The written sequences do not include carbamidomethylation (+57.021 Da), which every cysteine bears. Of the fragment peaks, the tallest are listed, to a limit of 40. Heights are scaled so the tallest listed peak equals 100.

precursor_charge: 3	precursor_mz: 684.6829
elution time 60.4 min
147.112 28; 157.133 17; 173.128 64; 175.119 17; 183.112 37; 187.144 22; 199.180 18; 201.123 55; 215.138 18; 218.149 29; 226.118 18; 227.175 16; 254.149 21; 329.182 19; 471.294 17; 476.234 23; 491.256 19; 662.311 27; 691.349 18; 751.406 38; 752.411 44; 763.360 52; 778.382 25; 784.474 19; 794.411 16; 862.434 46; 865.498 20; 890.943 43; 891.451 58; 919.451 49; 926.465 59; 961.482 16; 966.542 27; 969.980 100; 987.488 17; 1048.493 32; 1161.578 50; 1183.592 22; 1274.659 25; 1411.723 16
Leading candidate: ISAGPQSHILEGVTWEEAK [secure, 99%]
Modified residues: none | Formula: C91H142N24O30 | Calculated monoisotopic mass: 2051.0324 Da | Precursor mass error: -2.7 ppm | Explained intensity: 72% | Bond coverage: 15 of 18
Fragment ions: y1 at 147.112, y2 at 218.149, y4 at 476.234, y5 at 662.311, y6 at 763.360, y7 at 862.434, y8 at 919.451, y9 at 1048.493, y10 at 1161.578, y11 at 1274.659, y12 at 1411.723, y16(2+) at 890.943, y17(2+) at 926.465, y18(2+) at 969.980, b2 at 201.123, b4 at 329.182, b8 at 778.382, b2-H2O at 183.112, b3-H2O at 254.149, a2 at 173.128, internal-IL-CO at 199.180, internal-PQ at 226.118, internal-IL at 227.175, y16(2+)+i at 891.451

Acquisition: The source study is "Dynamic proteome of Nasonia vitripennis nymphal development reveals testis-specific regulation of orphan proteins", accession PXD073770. Taxonomy: Nasonia vitripennis. Tissues crushed in liquid nitrogen, lysed in PBS with 0.1% SDS and protease inhibitors; 15 µg short-run SDS-PAGE, single band in-gel reduced, alkylated, trypsin-digested; label-free nanoLC-MS/MS on Q Exactive HF. The digest was prepared with trypsin. Acquisition was done on Q Exactive HF.